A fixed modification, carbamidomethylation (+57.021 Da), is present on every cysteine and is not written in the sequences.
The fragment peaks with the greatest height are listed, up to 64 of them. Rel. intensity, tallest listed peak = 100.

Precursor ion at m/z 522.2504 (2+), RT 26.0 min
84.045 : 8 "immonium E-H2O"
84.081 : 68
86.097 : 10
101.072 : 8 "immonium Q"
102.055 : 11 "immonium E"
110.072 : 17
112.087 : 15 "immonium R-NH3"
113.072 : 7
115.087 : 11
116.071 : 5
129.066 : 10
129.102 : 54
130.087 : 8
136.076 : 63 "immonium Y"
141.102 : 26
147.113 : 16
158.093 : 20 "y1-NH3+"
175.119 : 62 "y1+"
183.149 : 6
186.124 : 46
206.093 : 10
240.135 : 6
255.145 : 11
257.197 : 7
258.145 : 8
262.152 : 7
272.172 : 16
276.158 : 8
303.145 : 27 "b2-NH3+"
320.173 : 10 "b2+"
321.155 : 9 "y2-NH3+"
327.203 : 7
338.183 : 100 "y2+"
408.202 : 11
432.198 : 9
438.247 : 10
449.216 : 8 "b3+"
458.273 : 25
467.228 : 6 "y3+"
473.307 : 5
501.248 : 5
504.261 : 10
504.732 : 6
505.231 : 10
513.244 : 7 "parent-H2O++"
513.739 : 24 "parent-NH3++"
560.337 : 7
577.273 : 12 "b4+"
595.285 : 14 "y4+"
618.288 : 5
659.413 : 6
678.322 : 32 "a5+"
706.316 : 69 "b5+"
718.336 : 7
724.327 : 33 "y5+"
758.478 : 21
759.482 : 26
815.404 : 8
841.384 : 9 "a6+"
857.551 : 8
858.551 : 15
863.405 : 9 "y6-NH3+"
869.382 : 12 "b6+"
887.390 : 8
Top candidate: YREQEYR
Est. probability: 99%
Error: +2.9 ppm; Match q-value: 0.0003; Source protein: Peptidyl-prolyl cis-trans isomerase G (PPIG, Q13427); Location: 593-599; Protein's organism: Homo sapiens; Precursor neutral mass: 1042.486 Da; Order taken from the database: Y1-R2

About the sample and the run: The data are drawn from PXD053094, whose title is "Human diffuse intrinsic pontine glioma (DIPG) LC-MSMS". The sample was obtained from Homo sapiens. Sample details: material: anti-Flag immunoprecipitate from whole-cell lysate; extract: Flag affinity pull-down, SDS-PAGE gel bands. Proteolysis: trypsin. Instrument: Q Exactive HF (fragmentation by HCD).